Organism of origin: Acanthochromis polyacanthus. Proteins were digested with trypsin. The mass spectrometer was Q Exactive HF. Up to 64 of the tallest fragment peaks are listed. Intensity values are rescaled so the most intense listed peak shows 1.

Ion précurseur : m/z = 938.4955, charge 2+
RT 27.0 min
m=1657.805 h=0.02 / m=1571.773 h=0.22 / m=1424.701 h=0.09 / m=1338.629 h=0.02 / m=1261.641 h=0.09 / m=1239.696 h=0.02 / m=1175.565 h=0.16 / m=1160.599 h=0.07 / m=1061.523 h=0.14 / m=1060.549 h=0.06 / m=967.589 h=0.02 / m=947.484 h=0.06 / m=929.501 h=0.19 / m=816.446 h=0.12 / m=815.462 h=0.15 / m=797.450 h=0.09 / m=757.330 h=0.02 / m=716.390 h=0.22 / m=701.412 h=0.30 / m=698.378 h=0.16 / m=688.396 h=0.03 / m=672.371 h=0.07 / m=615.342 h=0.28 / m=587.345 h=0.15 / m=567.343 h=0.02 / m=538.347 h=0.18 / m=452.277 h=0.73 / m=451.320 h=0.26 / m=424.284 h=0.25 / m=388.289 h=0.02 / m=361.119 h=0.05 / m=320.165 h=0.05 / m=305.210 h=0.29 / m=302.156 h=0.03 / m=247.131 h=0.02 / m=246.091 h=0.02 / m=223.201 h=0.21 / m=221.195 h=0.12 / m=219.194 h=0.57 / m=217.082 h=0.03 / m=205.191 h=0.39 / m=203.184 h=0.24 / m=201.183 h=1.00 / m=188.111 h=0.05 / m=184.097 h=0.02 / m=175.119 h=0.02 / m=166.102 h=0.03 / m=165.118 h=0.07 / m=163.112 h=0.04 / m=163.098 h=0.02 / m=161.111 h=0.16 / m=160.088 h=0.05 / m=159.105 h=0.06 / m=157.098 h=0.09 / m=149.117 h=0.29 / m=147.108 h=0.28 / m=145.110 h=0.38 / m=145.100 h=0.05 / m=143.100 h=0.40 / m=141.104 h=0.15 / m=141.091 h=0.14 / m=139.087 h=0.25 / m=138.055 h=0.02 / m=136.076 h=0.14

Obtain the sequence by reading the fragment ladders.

The neutral mass is 1874.976 Da for the 2+ precursor at m/z 938.4955.

y ions in order from the C-terminus, measured from water plus a proton (19.018):
y1 451.320: +432.302 = K(+304.21)
y2 538.347: +87.027 = S
y3 701.412: +163.065 = Y
y4 816.446: +115.034 = D
y5 947.484: +131.038 = M
y6 1061.523: +114.039 = N
y7 1160.599: +99.076 = V
y8 1261.641: +101.042 = T
y9 1424.701: +163.060 = Y
Going from the last y ion to the whole peptide (MH+): 451.28 = F with the terminal +304.21

b series, N-terminal end first, starting from the mass of a proton (1.007):
b1 452.277: +451.270 = F with the terminal +304.21
b2 615.342: +163.065 = Y
b3 716.390: +101.048 = T
b4 815.462: +99.072 = V
b5 929.501: +114.039 = N
b6 1060.549: +131.048 = M
b7 1175.565: +115.016 = D
b8 1338.629: +163.064 = Y
Last b ion to whole peptide (MH+, less water): 519.34 = a gap, perhaps K(+304.21) + S

The match is [iTRAQ8plex]-FYTVNMDYSK[iTRAQ8plex] (calculated mass 1874.970 Da).

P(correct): 99%
Ion assignments: immonium Y = 136.076, intact tag = 305.210, int NMD = 361.119, a1 = 424.284, y1 = 451.320, b1 = 452.277, y2 = 538.347, a2 = 587.345, b2 = 615.342, a3 = 688.396, b3-H2O = 698.378, y3 = 701.412, b3 = 716.390, b4-H2O = 797.450, b4 = 815.462, y4 = 816.446, b5 = 929.501, y5 = 947.484, b6 = 1060.549, y6 = 1061.523, y7 = 1160.599, b7 = 1175.565, y8 = 1261.641, b8 = 1338.629, y9 = 1424.701